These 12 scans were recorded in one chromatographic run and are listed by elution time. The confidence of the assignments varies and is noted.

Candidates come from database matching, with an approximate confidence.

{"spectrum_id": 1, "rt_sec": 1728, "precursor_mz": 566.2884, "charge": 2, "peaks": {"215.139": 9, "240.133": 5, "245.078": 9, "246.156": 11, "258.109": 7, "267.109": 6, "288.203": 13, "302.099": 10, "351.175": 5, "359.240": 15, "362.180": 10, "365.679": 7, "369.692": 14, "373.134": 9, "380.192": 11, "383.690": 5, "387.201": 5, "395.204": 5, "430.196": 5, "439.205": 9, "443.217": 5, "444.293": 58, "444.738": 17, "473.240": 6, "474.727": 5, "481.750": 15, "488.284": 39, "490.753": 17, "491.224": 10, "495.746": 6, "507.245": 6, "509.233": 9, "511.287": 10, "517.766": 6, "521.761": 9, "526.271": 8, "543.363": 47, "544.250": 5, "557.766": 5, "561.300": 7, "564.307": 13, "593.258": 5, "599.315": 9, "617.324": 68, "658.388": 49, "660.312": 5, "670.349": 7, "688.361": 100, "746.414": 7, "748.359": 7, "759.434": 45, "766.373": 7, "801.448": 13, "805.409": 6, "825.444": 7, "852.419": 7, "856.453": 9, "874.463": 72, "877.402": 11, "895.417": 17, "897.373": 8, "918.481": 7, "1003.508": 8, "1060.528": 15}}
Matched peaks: y(2) = 288.20 | y(4) = 444.29 | y(5) = 543.36 | y(6) = 658.39 | y(7) = 759.43 | y(8) = 874.46 | y(9) = 1003.51 | y(10) = 1060.53 | b(3) = 258.11 | b(4) = 373.13 | y(8)-H2O = 856.45 | y(10)-H2O²⁺ = 521.76 | internal-GED = 302.10
Suggested sequence: AGEDTDVGVIR
Reliability: high, 99%
Other possibilities: none found
Formula: C46H78N14O19
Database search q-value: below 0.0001
Species: Arabidopsis thaliana
Neutral mass: 1130.562 Da

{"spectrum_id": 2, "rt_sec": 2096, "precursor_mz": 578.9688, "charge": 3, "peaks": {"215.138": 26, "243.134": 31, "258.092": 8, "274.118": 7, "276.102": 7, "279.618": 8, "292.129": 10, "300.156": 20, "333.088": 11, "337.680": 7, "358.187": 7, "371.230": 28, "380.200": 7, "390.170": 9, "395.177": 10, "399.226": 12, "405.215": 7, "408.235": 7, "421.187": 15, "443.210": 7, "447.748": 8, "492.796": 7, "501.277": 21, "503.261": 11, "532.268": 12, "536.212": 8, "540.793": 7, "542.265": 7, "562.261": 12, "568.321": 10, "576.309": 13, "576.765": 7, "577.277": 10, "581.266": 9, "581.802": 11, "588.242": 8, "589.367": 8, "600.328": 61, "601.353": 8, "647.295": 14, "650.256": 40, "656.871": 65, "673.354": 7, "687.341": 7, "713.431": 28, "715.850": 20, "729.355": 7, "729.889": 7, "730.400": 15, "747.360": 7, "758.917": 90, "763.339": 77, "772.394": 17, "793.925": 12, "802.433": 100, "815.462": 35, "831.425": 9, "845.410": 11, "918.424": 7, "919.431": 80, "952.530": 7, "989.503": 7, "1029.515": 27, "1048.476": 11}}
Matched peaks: y(6) = 713.43 | y(10)²⁺ = 600.33 | y(11)²⁺ = 656.87 | y(12)²⁺ = 730.40 | y(13)²⁺ = 758.92 | y(14)²⁺ = 802.43 | b(3) = 276.10 | y(14)-NH3²⁺ = 793.93 | b(3)-H2O = 258.09 | internal-SGF-H2O = 274.12 | internal-SGF = 292.13 | internal-SGFL = 405.22
Suggested sequence: MSGFLSENRPVQTLR
Reliability: fairly high, 90%
Other possibilities: none found
Formula: C74H123N23O23S
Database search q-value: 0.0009
Neutral mass: 1733.885 Da

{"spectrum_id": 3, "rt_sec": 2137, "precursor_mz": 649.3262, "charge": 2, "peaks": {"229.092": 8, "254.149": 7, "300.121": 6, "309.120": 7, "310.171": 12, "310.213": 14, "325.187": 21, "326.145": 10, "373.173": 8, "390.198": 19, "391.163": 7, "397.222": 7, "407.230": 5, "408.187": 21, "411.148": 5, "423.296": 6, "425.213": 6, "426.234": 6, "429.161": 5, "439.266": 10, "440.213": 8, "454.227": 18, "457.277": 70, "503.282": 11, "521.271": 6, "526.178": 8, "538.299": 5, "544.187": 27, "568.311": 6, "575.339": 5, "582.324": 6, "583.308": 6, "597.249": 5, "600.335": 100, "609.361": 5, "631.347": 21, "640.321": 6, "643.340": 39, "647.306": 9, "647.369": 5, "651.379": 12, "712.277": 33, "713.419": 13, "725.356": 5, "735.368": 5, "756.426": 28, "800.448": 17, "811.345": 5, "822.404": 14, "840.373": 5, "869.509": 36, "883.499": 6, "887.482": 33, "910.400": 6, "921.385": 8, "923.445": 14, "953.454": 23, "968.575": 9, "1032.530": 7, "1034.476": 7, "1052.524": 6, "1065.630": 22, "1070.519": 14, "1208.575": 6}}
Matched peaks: y(5) = 575.34 | y(6) = 735.37 | y(7) = 822.40 | y(8) = 923.45 | y(9) = 1070.52 | b(8)-H2O = 921.39 | parent-H2O²⁺ = 640.32
Suggested sequence: QVFTSC[Carbamidomethyl]TDLVK
Reliability: fairly high, 90%
Other possibilities: none found
Formula: C56H92N14O19S
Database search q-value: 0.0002
Neutral mass: 1296.638 Da

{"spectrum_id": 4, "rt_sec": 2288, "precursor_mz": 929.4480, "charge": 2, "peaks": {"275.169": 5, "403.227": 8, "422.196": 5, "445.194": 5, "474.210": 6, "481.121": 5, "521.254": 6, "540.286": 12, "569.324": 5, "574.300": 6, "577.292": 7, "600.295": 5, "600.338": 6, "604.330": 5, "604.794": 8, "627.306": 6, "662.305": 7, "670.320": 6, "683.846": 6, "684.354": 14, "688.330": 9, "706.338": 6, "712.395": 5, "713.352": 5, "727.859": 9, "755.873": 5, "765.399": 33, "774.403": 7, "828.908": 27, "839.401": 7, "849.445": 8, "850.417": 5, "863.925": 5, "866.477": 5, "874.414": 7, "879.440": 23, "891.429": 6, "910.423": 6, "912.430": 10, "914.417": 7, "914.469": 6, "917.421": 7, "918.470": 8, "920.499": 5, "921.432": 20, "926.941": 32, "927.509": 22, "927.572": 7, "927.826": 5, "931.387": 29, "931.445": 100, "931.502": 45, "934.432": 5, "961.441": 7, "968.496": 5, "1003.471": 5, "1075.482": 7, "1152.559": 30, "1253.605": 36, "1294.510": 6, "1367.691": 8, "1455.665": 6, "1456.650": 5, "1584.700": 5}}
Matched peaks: y(3) = 403.23 | y(4) = 540.29 | y(6) = 765.40 | y(7) = 879.44 | y(9) = 1152.56 | y(10) = 1253.61 | y(10)²⁺ = 627.31 | y(11)²⁺ = 683.85 | y(13)²⁺ = 755.87 | b(7) = 706.34 | b(13) = 1455.67 | b(14) = 1584.70 | b(7)-H2O = 688.33 | b(8)-H2O = 874.41 | b(9)-H2O = 961.44 | b(10)-H2O = 1075.48
Suggested sequence: AEFGSITWSNPQHEVR
Reliability: high, 99%
Other possibilities: none found
Formula: C82H120N24O26
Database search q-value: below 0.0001
Neutral mass: 1856.881 Da

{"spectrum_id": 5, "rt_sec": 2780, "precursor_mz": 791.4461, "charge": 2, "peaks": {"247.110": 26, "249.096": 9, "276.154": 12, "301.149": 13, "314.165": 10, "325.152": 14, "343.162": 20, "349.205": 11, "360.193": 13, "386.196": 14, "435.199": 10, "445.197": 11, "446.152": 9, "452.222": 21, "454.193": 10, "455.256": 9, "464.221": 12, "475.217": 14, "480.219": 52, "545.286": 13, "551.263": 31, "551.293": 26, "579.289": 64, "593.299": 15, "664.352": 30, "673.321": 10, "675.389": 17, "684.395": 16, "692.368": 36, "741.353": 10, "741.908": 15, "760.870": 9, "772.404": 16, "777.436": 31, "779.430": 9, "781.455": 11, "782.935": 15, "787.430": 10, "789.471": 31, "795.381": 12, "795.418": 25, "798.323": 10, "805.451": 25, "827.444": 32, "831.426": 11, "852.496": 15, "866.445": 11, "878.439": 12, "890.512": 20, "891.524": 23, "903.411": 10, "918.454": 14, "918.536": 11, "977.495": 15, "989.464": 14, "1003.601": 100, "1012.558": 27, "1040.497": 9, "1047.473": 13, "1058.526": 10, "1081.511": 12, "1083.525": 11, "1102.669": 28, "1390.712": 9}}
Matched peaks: y(3) = 349.21 | y(5) = 551.26 | y(6) = 664.35 | y(7) = 777.44 | y(8) = 890.51 | y(9) = 1003.60 | y(10) = 1102.67 | y(12)²⁺ = 684.40 | y(13)²⁺ = 741.91 | b(3) = 343.16 | b(4) = 480.22 | b(5) = 579.29 | b(6) = 692.37 | b(7) = 805.45 | b(8) = 918.54 | y(12)-H2O²⁺ = 675.39 | b(3)-H2O = 325.15 | a(4) = 452.22 | a(5) = 551.29 | parent-NH3²⁺ = 782.94
Suggested sequence: VDQHVLIILSDTTK
Reliability: high, 99%
Other possibilities: none found
Formula: C70H120N18O23
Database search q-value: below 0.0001
Species: Arabidopsis thaliana
Neutral mass: 1580.878 Da

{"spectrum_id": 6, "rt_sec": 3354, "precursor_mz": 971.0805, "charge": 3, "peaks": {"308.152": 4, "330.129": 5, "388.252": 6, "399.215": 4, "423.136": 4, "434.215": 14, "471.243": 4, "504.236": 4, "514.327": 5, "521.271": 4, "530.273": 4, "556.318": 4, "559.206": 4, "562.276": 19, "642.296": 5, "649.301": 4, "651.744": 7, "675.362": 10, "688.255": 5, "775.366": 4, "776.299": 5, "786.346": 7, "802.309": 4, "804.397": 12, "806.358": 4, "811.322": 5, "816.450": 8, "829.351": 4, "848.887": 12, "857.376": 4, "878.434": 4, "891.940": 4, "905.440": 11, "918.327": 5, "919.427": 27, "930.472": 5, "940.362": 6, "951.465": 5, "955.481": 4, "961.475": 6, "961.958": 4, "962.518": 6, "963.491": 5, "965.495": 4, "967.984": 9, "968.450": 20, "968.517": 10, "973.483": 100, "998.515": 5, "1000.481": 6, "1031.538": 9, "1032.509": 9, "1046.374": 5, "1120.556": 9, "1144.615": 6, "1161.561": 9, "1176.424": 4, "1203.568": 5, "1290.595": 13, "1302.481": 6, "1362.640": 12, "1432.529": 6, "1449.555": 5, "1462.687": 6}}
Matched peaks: y(3) = 434.22 | y(4) = 562.28 | y(5) = 675.36 | y(6) = 804.40 | y(7) = 919.43 | y(8) = 1032.51 | y(9) = 1161.56 | y(10) = 1290.60 | y(12) = 1462.69 | b(5) = 559.21 | b(6) = 688.26 | b(9) = 1046.37 | b(11) = 1302.48 | b(12) = 1449.56 | b(12)-NH3 = 1432.53 | internal-AEE = 330.13 | internal-LDEI = 471.24
Suggested sequence: QNDSNEDDQQQFTAEELDEIQQMR
Reliability: high, 99%
Other possibilities: none found
Formula: C116H179N35O51S
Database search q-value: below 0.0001
Neutral mass: 2910.220 Da

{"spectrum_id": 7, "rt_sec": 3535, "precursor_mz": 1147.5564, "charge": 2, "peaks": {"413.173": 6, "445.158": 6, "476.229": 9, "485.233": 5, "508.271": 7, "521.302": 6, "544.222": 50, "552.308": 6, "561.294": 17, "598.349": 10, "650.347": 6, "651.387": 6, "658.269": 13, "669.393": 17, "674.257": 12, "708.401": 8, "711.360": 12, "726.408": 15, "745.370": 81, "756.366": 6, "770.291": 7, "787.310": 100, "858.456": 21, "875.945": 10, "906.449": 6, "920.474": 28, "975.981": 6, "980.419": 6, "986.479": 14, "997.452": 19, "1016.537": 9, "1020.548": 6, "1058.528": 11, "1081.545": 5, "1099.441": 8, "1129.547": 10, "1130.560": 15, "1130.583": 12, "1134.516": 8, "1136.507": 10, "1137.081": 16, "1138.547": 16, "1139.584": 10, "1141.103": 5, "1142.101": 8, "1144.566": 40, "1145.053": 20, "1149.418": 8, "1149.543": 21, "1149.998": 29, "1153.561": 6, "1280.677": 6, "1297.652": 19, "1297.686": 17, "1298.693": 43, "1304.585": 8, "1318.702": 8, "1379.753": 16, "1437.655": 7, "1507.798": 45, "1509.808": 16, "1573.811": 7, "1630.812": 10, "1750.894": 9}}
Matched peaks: y(4) = 476.23 | y(7) = 745.37 | y(8) = 858.46 | y(10) = 1058.53 | y(13) = 1297.65 | y(15) = 1507.80 | y(17) = 1750.89 | y(17)²⁺ = 875.95 | b(4) = 445.16 | b(5) = 544.22 | b(6) = 658.27 | b(7) = 787.31 | b(9) = 997.45 | b(7)-NH3 = 770.29 | b(9)-NH3 = 980.42 | parent-H2O²⁺ = 1138.55
Suggested sequence: [Acetyl]-ATDDVNEPLPAAAELPATEAEK
Reliability: fairly high, 90%
Other possibilities: none found
Formula: C98H156N24O39
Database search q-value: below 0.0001
Species: Arabidopsis thaliana
Neutral mass: 2293.098 Da

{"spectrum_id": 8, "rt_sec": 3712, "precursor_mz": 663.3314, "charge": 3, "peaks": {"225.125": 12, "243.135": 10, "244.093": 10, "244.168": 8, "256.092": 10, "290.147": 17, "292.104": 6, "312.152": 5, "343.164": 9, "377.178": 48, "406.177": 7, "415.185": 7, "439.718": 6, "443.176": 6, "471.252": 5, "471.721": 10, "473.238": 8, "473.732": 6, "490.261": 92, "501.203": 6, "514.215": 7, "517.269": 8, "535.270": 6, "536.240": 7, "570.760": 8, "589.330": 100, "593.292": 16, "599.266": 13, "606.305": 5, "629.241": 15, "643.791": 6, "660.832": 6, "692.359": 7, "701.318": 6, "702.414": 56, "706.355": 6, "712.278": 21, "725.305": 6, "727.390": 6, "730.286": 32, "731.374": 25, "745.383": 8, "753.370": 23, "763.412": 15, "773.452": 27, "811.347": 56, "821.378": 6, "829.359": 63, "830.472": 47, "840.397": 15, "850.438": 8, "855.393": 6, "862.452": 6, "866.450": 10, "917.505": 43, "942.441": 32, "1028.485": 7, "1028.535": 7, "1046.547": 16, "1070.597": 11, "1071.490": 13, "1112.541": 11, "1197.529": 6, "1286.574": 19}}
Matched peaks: y(2) = 290.15 | y(3) = 377.18 | y(4) = 490.26 | y(5) = 589.33 | y(6) = 702.41 | y(7) = 773.45 | y(8) = 830.47 | y(9) = 917.51 | y(10) = 1046.55 | b(4) = 443.18 | b(6) = 629.24 | b(7) = 730.29 | b(8) = 829.36 | b(9) = 942.44 | b(10) = 1071.49 | b(13) = 1286.57 | y(4)-NH3 = 473.24 | y(10)-H2O = 1028.54 | b(7)-H2O = 712.28 | b(8)-H2O = 811.35 | b(12)-H2O = 1197.53 | a(4) = 415.19 | internal-LE-H2O = 225.13 | internal-LE = 243.14 | internal-PETGE = 514.22
Suggested sequence: DPETGETVLESGALVLSDR
Reliability: high, 99%
Other possibilities: none found
Formula: C83H138N22O34
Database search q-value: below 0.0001
Neutral mass: 1986.972 Da

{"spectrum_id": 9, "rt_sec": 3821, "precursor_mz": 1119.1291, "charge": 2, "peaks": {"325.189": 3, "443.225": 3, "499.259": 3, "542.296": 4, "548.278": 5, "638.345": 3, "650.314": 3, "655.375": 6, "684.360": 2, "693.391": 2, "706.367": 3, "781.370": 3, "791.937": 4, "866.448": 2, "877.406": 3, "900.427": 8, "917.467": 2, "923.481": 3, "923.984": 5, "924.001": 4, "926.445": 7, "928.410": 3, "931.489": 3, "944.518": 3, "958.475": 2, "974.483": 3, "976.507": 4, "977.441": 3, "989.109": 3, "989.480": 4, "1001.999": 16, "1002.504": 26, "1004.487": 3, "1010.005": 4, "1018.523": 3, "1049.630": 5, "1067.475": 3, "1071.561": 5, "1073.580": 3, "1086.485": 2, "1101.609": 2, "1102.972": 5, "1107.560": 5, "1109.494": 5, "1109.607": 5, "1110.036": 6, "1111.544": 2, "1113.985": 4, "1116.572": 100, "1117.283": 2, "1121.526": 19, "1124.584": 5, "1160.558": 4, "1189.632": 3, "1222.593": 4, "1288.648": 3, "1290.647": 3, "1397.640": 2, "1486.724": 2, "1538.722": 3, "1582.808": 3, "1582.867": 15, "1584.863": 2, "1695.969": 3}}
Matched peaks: y(8) = 917.47 | y(9) = 974.48 | y(15) = 1582.87 | y(15)²⁺ = 791.94 | y(16) = 1695.97 | b(5) = 443.23 | b(6) = 542.30 | b(7) = 655.38 | b(11) = 1049.63 | y(8)-NH3 = 900.43 | b(7)-NH3 = 638.35
Suggested sequence: VASANVLPALITLGSDQNLNVK
Reliability: fairly high, 90%
Other possibilities: none found
Formula: C98H169N27O32
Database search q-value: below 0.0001
Neutral mass: 2236.244 Da

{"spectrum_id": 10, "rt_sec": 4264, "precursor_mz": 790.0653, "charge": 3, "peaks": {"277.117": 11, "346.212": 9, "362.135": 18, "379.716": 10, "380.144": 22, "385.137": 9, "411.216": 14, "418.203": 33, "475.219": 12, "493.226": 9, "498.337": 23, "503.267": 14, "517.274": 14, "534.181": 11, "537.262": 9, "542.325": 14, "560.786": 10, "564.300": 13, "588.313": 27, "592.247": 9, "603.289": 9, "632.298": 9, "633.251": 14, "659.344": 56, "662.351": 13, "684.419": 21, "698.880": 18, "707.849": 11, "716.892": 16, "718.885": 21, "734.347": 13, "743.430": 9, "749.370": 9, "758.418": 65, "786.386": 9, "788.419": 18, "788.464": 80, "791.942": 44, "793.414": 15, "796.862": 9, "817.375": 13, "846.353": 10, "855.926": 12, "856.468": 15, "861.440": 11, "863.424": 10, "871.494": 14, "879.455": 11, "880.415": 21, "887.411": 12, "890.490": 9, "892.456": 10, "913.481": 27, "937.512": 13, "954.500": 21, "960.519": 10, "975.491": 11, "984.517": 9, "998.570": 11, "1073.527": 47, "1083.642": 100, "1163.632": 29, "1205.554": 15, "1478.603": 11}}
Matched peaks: y(4) = 498.34 | y(5) = 684.42 | y(7) = 856.47 | y(8) = 913.48 | y(9) = 1073.53 | y(9)²⁺ = 537.26 | y(12)²⁺ = 707.85 | b(6) = 659.34 | b(9) = 954.50 | y(13)-H2O²⁺ = 749.37
Suggested sequence: TPSLLM[Oxidation]PPTPIMC[Carbamidomethyl]GGDWPLLR
Reliability: fairly high, 90%
Other possibilities: none found
Formula: C106H170N26O29S3
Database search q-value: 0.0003
Neutral mass: 2367.174 Da

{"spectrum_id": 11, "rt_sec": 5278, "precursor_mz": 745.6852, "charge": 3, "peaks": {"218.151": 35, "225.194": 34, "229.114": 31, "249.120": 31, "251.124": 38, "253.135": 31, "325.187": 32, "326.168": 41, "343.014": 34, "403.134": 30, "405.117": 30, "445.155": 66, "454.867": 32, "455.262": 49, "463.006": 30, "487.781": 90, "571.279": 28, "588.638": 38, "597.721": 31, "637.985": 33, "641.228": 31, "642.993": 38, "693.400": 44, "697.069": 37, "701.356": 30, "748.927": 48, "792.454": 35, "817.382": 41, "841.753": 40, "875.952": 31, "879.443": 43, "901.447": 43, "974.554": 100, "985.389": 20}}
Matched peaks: y(5)²⁺ = 326.17 | y(8) = 974.55 | y(8)²⁺ = 487.78 | b(4) = 445.16
Suggested sequence: DVDDYFETFEPLLFEEVK
Reliability: low, 60%
Other possibilities: none of these - low, 40%
Neutral mass: 2234.034 Da

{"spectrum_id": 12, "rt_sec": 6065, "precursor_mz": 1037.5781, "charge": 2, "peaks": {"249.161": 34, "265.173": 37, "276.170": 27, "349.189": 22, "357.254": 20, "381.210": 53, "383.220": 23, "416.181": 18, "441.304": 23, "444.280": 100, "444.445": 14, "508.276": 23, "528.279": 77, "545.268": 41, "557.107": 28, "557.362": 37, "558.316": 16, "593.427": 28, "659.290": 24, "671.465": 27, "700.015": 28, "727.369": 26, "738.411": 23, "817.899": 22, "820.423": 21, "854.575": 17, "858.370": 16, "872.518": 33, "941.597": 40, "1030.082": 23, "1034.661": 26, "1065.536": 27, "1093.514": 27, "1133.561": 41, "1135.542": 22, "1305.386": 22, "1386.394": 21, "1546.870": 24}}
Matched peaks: y(3) = 357.25 | y(4) = 444.28 | y(5) = 557.36 | y(8) = 854.58 | y(9) = 941.60 | y(14) = 1546.87 | b(4) = 381.21 | b(5) = 528.28 | b(10) = 1133.56
Suggested sequence: [Gln->pyro-Glu]-QVGIFYEEALSALIISPLK
Reliability: fairly high, 90%
Other possibilities: none found
Formula: C99H156N20O28
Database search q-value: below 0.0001
Species: Arabidopsis thaliana
Neutral mass: 2073.142 Da

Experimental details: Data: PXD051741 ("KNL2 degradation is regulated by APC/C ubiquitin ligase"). Sampled organism(s): Arabidopsis thaliana. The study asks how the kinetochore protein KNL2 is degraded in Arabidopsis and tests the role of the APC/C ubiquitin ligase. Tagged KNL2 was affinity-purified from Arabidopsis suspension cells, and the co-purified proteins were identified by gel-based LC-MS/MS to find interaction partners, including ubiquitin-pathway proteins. The sample: extract: IgG bead affinity purification, in-gel tryptic digest. The protein sample was treated with trypsin for digestion. Source instrument: maXis.